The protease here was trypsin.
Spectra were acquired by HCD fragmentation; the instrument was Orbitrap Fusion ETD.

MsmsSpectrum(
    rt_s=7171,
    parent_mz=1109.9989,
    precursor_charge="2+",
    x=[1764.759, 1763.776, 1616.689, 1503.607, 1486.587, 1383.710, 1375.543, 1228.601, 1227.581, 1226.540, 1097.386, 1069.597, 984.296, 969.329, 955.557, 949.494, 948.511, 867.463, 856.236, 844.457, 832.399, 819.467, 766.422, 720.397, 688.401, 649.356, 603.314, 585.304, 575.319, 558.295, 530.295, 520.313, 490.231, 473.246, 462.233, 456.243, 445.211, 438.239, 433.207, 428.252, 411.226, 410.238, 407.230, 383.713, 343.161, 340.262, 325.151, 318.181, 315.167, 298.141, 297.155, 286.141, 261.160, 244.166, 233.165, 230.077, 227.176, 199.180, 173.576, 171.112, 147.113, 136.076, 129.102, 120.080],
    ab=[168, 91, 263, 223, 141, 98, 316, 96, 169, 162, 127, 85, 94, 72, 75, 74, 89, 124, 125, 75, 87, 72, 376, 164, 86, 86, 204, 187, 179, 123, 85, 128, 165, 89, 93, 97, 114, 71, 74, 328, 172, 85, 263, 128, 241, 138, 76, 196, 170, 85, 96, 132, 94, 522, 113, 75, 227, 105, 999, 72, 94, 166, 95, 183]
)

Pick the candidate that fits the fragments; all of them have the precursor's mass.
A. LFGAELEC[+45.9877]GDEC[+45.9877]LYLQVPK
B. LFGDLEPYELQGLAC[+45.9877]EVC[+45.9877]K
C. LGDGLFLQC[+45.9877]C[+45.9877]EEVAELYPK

It is C, LGDGLFLQC[+45.9877]C[+45.9877]EEVAELYPK. Count of matched b and y ions: 4 for A, 4 for B and 19 for C.

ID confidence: almost certain
Annotated peaks: 147.113 (y1), 244.166 (y2), 407.230 (y3), 520.313 (y4), 649.356 (y5), 720.397 (y6), 819.467 (y7), 948.511 (y8), 1226.540 (y10), 1375.543 (y11), 1503.607 (y12), 1616.689 (y13), 1763.776 (y14), 171.112 (b2), 286.141 (b3), 343.161 (b4), 456.243 (b5), 603.314 (b6), 844.457 (b8), 129.102 (y1-H2O), 1486.587 (y12-NH3), 325.151 (b4-H2O), 438.239 (b5-H2O), 585.304 (b6-H2O), 315.167 (a4), 428.252 (a5), 575.319 (a6), 230.077 (int GDG), 233.165 (int LF-CO), 261.160 (int LF), 318.181 (int GLF), 433.207 (int DGLF), 120.080 (Imm-F), 136.076 (Imm-Y)